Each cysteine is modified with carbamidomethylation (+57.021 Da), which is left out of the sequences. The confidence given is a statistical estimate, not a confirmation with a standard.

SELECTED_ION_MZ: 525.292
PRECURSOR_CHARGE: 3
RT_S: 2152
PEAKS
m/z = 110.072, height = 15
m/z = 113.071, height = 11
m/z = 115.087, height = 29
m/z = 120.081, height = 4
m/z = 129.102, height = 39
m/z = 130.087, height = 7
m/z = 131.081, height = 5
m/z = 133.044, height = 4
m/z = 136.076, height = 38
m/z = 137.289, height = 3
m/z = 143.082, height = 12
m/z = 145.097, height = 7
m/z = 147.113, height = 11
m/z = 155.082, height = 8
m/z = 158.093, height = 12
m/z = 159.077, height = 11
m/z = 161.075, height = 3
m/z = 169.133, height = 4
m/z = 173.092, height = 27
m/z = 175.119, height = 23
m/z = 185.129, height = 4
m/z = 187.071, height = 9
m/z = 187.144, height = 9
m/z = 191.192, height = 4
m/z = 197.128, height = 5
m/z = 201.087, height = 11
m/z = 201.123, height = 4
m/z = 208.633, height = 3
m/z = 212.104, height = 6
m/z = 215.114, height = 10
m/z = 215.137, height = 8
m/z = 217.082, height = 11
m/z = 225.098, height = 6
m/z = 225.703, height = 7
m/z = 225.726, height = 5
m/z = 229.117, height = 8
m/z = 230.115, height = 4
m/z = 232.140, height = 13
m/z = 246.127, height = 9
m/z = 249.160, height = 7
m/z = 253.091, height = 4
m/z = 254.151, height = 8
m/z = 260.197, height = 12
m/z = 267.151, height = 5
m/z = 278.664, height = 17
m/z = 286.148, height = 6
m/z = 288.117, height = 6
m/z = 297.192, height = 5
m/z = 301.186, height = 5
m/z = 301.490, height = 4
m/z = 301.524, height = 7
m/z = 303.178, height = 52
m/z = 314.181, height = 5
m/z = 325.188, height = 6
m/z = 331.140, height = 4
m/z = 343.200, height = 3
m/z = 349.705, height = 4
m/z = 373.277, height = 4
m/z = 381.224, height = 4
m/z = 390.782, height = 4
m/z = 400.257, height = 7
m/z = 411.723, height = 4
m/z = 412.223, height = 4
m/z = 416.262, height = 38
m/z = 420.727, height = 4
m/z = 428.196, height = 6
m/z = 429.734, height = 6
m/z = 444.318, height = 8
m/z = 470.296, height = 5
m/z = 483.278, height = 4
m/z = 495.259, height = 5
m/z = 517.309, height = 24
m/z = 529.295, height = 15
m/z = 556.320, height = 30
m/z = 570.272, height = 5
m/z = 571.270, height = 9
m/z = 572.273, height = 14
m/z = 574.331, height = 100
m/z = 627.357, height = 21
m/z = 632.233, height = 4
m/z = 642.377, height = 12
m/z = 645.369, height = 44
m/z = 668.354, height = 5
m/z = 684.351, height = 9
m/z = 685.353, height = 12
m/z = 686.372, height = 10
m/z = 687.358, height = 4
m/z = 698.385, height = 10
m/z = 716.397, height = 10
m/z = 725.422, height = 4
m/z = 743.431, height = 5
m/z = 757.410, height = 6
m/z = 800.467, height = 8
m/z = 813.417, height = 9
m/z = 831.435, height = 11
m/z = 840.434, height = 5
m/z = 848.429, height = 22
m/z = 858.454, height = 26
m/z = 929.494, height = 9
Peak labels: 175.119 (y1 +R), 232.140 (y2 +G), 303.178 (y3 +A), 416.262 (y4 +L), 208.633 (y4++), 517.309 (y5 +T), 574.331 (y6 +G), 645.369 (y7 +A), 716.397 (y8 +A), 831.435 (y9 +D), 173.092 (b2 +AT), 301.186 (b3 +K), 400.257 (b4 +V), 529.295 (b5 +E), 642.377 (b6 +L), 743.431 (b7 +T), 858.454 (b8 +D), 429.734 (b8++), 929.494 (b9 +A), 158.093 (y1-NH3), 215.114 (y2-NH3), 286.148 (y3-NH3), 556.320 (y6-H2O), 278.664 (y6-H2O++), 627.357 (y7-H2O), 314.181 (y7-H2O++), 349.705 (y8-H2O++), 813.417 (y9-H2O), 155.082 (b2-H2O), 725.422 (b7-H2O), 420.727 (b8-H2O++), 145.097 (a2), 115.087 (internal-AA-CO), 131.081 (internal-GT-CO), 143.082 (internal-AA), 159.077 (internal-GT), 185.129 (internal-LA), 187.071 (internal-DA), 187.144 (internal-LT-CO), 197.128 (internal-LT-H2O), 201.123 (internal-VE-CO), 212.104 (internal-AGT-H2O), 215.137 (internal-LT), 217.082 (internal-TD), 229.117 (internal-VE), 230.115 (internal-AGT), 288.117 (internal-TDA), 343.200 (internal-AGTL), 470.296 (internal-KVEL)
Candidate sequences:
#1 ATKVELTDAAGTLAGR: 99%
Modifications: none
Chemical formula: C66H116N20O24
Calculated monoisotopic mass: 1572.8471 Da
Intensity explained: 63%
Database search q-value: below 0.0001
Precursor neutral mass: 1572.854 Da

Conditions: The analysed material came from Streptomyces peucetius subsp. caesius. The sample was digested using trypsin. Acquisition details: instrument Q Exactive HF, fragmentation HCD.